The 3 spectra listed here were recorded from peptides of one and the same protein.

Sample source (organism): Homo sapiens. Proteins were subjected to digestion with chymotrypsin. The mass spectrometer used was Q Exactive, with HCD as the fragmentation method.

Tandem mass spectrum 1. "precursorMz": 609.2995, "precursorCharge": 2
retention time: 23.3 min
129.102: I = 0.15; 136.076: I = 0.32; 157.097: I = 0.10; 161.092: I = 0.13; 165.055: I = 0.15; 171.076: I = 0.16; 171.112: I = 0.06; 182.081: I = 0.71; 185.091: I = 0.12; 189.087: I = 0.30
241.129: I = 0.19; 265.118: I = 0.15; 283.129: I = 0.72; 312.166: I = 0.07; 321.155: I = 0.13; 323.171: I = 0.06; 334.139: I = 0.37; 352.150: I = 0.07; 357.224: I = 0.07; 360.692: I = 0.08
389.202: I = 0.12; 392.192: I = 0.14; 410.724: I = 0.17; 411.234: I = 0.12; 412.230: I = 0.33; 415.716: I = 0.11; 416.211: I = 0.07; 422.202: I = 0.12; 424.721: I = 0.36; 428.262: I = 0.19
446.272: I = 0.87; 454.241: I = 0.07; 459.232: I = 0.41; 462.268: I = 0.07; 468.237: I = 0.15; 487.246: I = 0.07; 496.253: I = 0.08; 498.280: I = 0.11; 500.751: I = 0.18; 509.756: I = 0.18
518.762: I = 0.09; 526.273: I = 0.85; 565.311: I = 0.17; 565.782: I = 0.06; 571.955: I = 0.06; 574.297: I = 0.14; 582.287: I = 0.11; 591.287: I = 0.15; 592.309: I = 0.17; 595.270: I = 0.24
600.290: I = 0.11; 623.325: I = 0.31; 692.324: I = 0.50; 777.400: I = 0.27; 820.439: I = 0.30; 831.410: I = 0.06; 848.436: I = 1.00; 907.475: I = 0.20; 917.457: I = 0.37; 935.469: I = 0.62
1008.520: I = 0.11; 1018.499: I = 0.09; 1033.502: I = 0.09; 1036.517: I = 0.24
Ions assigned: 848.44 b9, 526.27 b5, 283.13 y2, 182.08 y1, 935.47 b10, 692.32 y7, 459.23 b10-18^2, 917.46 b10-18, 424.72 b9^2, 412.23 b4, 136.08 Imm-Y, 623.33 b6, 820.44 a9, 189.09 internal-ST, 777.40 b8, 1036.52 b11, 595.27 y6, 907.48 a10, 509.76 b11-18^2, 171.08 internal-ST-18, 468.24 b10^2, 265.12 y2-18, 161.09 internal-ST-28, 185.09 b2, 389.20 b8^2, 600.29 parent-18^2, 1008.52 a11, 498.28 a5, 415.72 b9-18^2, 157.10 a2, 1033.50 y10, 1018.50 b11-18, 518.76 b11^2, 360.69 b7^2, 312.17 b6^2, 416.21 b9-17^2, 352.15 y3-18, 323.17 internal-PPGA, 565.78 y11^2, 831.41 b9-17
Interpretation: SPARNPPGASTY (99%)

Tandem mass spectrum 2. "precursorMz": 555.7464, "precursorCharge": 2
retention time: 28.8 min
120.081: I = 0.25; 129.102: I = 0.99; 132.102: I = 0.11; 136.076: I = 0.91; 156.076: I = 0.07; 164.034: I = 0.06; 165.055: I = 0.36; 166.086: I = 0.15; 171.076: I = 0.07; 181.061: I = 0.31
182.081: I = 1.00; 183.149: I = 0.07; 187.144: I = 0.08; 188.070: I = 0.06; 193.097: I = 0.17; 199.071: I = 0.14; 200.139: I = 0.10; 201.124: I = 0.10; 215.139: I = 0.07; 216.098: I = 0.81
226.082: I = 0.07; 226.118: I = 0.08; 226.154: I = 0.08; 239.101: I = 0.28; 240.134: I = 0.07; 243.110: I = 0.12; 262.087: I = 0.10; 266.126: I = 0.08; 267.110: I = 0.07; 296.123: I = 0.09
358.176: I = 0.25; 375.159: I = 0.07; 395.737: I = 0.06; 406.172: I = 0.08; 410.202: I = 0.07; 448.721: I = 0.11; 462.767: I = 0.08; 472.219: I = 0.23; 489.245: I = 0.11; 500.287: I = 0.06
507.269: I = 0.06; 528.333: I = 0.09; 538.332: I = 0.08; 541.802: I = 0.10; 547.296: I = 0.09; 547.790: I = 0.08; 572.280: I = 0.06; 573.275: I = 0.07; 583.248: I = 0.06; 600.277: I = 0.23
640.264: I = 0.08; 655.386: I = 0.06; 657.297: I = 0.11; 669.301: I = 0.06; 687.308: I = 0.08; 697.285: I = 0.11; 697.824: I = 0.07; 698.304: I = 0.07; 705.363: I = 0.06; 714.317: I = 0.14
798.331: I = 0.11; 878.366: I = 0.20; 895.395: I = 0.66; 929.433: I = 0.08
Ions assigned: 182.08 y1, 136.08 Imm-Y, 216.10 b2, 895.40 y8, 239.10 y2, 358.18 internal-PPY, 600.28 internal-PPYNQ, 472.22 internal-PPYN, 878.37 y8-17, 199.07 b2-17, 243.11 internal-NQ, 798.33 y7, 657.30 internal-PPYNQG, 296.12 y3, 406.17 y4-18, 226.12 internal-QP, 687.31 b6, 410.20 b4, 573.28 b5, 669.30 b6-18
Interpretation: SQPPYNQGGY (99%)

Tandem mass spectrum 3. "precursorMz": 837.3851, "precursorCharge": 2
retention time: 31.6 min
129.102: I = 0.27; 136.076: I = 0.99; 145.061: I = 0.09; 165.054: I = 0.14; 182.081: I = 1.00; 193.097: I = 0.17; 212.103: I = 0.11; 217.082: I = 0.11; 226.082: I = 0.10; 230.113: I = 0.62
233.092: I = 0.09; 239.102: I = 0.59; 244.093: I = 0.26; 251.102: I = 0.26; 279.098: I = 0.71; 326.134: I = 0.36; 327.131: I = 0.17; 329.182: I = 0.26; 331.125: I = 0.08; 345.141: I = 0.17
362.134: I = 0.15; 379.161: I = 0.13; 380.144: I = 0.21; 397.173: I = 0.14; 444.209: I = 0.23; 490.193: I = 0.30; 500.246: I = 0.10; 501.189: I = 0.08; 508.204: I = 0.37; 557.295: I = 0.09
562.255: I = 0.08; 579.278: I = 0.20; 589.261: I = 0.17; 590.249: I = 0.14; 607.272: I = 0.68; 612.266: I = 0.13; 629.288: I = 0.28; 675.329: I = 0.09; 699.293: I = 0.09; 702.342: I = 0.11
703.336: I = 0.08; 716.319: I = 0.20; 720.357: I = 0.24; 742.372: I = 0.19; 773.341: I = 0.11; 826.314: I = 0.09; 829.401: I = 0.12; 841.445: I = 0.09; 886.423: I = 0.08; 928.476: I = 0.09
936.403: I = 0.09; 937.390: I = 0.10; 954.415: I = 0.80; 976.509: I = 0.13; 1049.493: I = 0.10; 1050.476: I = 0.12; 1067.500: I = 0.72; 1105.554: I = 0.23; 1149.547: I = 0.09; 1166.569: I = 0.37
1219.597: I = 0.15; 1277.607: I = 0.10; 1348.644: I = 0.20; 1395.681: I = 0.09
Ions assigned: 182.08 y1, 136.08 Imm-Y, 954.42 y8, 1067.50 y9, 279.10 b2, 607.27 b5, 230.11 internal-TQ, 239.10 y2, 508.20 b4, 1166.57 y10, 326.13 y3, 490.19 b4-18, 244.09 internal-EN, 329.18 internal-TQV, 251.10 a2, 720.36 b6, 1105.55 b9, 444.21 internal-DTQV, 380.14 b3, 579.28 a5, 1348.64 b11, 589.26 b5-18, 345.14 internal-DTQ, 327.13 internal-DTQ-18, 362.13 b3-18, 1219.60 b10, 590.25 b5-17, 976.51 b8, 1050.48 y9-17, 217.08 internal-DT, 702.34 b6-18, 212.10 internal-TQ-18, 1049.49 y9-18, 937.39 y8-17, 226.08 internal-EN-18, 500.25 internal-KQEN, 1277.61 y11-17, 936.40 y8-18, 826.31 y7, 145.06 internal-SG, 1149.55 y10-17, 1395.68 y12, 703.34 b6-17, 331.13 internal-NES
Interpretation: YDTQVIKQENESGY (99%)

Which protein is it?
Heterogeneous nuclear ribonucleoprotein U-like protein 1 (HNRNPUL1, Q9BUJ2).

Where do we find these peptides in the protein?
YDTQVIKQENESGY (111-124), SPARNPPGASTY (718-729), SQPPYNQGGY (758-767).

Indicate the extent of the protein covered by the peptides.
The covered part amounts to 36 of 856 residues (4%).